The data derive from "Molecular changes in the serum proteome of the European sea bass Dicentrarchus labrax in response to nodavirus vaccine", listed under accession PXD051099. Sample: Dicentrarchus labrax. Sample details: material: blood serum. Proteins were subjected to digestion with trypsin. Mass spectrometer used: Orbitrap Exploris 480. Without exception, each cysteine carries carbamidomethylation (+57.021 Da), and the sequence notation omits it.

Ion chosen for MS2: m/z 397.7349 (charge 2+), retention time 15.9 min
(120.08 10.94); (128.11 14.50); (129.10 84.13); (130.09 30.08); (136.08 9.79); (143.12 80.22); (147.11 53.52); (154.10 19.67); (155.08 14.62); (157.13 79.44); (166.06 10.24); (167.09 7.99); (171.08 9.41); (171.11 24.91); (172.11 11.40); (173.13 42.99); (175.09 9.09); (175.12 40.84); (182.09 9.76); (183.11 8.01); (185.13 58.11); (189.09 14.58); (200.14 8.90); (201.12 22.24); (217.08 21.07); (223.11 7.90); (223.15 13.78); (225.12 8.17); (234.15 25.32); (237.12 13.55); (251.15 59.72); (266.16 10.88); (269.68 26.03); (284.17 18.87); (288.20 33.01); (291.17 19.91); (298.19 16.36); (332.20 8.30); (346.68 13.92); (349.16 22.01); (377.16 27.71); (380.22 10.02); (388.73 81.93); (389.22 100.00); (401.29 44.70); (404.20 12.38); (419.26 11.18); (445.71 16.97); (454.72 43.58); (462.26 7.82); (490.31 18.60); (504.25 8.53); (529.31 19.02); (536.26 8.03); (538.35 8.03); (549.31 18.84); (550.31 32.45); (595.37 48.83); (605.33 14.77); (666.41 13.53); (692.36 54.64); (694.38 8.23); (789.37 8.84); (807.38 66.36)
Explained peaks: 175.12 = y1 +R | 288.20 = y2 +L | 401.29 = y3 +I | 538.35 = y4 +H | 269.68 = y4^2 | 595.37 = y5 +G | 298.19 = y5^2 | 666.41 = y6 +A | 182.09 = b2-H2O | 377.16 = b4-NH3 | 172.11 = a2 | 388.73 = precursor-H2O^2 | 389.22 = precursor-NH3^2
ID: QAGHILR
Estimated confidence: 99%
PTMs: none; Intensity explained: 28%; Stretches of unproven order: none
Probable co-eluting peptide: LAVTDSDAKGSK, 3+, precursor 397.88. Ions: 147.11 = y1 | 185.13 = b2 | 291.17 = y3 | 419.26 = y4 | 605.33 = y6 | 692.36 = y7 | 807.38 = y8